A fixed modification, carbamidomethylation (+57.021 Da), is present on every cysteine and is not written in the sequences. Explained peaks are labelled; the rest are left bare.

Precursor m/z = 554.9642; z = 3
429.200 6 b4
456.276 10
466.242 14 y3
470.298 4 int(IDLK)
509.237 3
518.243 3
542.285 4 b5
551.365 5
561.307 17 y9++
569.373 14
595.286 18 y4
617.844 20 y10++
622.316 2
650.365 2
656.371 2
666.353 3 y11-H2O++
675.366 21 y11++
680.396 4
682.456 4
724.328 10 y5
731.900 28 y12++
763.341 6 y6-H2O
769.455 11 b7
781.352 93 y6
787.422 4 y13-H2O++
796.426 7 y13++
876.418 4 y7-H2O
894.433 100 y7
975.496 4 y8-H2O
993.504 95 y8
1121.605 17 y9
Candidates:
1) AEIDLKVIGEEYQR, 0.99
Modifications: none
Formula: C73H119N19O25
Cleavages seen: 11 of 13
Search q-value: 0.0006
Neutral mass: 1661.871 Da
Order taken from the database: Y12-R14

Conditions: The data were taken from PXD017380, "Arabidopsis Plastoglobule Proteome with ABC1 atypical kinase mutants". The biological source of the sample is Arabidopsis thaliana. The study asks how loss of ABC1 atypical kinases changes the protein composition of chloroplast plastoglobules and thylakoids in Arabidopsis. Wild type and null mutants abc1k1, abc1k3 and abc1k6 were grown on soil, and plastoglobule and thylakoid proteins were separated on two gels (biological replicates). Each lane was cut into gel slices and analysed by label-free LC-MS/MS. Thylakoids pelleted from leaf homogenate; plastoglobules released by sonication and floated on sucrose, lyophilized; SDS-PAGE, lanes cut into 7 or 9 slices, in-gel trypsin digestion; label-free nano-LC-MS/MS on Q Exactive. Sample details: strain: Col-0; time: 2.5 weeks growth; medium: soil, 16 hour photoperiod. Protease used: trypsin. Which instrument? Q Exactive.